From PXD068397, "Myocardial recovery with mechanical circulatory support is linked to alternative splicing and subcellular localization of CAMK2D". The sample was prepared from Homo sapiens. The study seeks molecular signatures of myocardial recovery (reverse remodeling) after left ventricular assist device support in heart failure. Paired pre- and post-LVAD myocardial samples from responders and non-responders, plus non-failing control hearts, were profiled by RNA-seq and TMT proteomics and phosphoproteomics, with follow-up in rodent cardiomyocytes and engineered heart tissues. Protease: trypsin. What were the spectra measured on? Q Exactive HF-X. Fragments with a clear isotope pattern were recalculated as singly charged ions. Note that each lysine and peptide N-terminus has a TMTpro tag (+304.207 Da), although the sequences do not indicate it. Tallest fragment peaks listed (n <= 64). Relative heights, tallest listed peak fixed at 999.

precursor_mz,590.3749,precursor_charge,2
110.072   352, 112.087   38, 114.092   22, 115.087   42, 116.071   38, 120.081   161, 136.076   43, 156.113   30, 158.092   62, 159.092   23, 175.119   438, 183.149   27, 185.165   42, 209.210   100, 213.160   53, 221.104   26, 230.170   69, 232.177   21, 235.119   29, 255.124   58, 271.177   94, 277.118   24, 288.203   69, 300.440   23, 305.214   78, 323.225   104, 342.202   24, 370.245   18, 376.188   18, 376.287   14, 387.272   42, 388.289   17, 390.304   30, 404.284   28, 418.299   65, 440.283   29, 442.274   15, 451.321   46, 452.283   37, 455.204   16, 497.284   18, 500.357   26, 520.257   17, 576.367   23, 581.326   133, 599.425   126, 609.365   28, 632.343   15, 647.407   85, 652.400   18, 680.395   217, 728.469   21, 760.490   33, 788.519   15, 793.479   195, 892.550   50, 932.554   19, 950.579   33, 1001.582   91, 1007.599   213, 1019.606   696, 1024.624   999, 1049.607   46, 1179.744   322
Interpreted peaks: [(112.087, "imm R-NH3"), (120.081, "imm F"), (158.092, "y1-NH3"), (175.119, "y1"), (271.177, "y2-NH3"), (288.203, "y2"), (305.214, "cleaved tag"), (342.202, "int. EVL"), (370.245, "y3-NH3"), (387.272, "y3"), (452.283, "b1"), (500.357, "y4"), (581.326, "b2"), (599.425, "y5"), (652.400, "a3"), (680.395, "b3"), (728.469, "y6"), (793.479, "b4"), (892.550, "b5"), (1179.744, "parent")]
Peptide: FEVLVIR - confident
Modified residues: only the fixed ones
Chemical formula: C50[13C]7H95N11[15N]2O13
Calculated mass: 1178.7348 Da
Error: +0.4 ppm
Cleavages seen: 6 of 6
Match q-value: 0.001
Taxon: Homo sapiens
Observed mass: 1178.735 Da